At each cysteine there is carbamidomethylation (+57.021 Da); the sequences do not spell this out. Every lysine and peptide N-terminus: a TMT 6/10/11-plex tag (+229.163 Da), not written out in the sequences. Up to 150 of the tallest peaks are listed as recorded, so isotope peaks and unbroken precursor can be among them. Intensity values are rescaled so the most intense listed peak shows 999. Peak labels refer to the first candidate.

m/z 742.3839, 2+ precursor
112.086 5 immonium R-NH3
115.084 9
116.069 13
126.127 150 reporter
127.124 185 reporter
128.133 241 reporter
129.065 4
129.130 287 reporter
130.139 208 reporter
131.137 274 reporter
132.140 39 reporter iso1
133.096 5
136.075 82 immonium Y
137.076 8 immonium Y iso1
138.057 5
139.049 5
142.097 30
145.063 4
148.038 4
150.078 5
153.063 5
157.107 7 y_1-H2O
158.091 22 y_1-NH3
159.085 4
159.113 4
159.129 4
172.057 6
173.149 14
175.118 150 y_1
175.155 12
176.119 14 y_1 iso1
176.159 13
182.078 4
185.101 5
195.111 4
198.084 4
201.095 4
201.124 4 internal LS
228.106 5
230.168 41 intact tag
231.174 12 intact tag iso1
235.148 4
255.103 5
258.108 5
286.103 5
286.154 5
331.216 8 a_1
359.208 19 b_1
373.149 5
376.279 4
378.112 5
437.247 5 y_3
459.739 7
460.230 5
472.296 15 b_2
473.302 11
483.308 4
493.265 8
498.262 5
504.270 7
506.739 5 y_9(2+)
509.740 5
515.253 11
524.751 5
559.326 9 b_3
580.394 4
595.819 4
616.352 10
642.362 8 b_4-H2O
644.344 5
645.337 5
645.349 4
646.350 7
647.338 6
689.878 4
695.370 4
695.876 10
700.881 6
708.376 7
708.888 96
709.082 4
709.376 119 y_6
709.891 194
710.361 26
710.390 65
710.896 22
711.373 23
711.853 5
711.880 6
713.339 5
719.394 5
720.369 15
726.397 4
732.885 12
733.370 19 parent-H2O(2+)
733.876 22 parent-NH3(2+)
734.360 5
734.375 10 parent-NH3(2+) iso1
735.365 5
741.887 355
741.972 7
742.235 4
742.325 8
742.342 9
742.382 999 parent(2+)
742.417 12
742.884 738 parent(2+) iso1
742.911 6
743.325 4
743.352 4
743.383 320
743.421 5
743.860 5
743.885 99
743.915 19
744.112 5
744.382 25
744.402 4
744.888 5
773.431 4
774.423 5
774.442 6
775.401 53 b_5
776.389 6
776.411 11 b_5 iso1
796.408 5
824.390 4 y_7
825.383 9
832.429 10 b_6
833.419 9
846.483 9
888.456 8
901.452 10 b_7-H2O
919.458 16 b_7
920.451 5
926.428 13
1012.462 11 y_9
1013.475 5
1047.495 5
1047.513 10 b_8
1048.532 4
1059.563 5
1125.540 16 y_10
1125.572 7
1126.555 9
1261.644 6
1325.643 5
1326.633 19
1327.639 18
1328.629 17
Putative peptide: ELSTDGSQYVR
P(correct): 99%
Mods: only the fixed ones
Monoisotopic mass: 1482.7517 Da
Precursor mass error: +1.0 ppm
Matched intensity: 67%
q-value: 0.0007
Protein: TOG domain-containing protein (HaLaN_26109, A0A6A0A5F8)
Position in protein: 285-295
Neutral mass: 1482.753 Da

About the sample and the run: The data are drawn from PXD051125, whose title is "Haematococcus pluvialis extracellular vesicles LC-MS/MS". Conditions of this sample: organism: Haematococcus pluvialis; material: extracellular vesicles from culture medium; treatment: high light (350 µmol/m2/s) and sodium acetate (45 mM) stress; extract: exosome protein extraction kit, tryptic peptides; method: TMT labelling, HPLC fractionation, LC-MS/MS. enzyme=trypsin.